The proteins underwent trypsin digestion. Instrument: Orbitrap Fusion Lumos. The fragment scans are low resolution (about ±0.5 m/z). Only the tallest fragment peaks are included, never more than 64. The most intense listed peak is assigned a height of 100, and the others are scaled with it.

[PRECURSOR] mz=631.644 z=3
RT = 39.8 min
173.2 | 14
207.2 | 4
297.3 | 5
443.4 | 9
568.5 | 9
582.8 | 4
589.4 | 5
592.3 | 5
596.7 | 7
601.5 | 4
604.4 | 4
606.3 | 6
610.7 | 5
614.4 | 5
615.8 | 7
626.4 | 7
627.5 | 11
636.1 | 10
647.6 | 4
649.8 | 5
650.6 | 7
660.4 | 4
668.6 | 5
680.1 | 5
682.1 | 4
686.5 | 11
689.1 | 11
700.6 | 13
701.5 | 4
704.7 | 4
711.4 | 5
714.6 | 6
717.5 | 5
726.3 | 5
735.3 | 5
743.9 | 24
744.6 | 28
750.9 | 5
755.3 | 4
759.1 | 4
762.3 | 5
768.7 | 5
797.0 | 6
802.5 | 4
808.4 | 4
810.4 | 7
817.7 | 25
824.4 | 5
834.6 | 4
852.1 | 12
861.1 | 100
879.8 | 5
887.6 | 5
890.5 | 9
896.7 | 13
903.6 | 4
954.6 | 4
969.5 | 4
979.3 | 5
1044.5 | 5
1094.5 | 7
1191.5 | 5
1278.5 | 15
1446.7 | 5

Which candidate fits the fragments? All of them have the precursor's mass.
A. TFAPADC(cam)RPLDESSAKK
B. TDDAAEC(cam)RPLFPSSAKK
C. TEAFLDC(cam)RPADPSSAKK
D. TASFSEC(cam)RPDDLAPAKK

Answer: D
Matching b and y ions: 3 for A, 2 for B, 2 for C and 10 for D.

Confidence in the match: 0.99
Annotated peaks:
mz,ion
173.2,b2
443.4,y4
627.5,y6
636.1,y11++
700.6,y12++
743.9,y13++
817.7,y14++
852.1,y15-H2O++
861.1,y15++
896.7,y16++
954.6,y9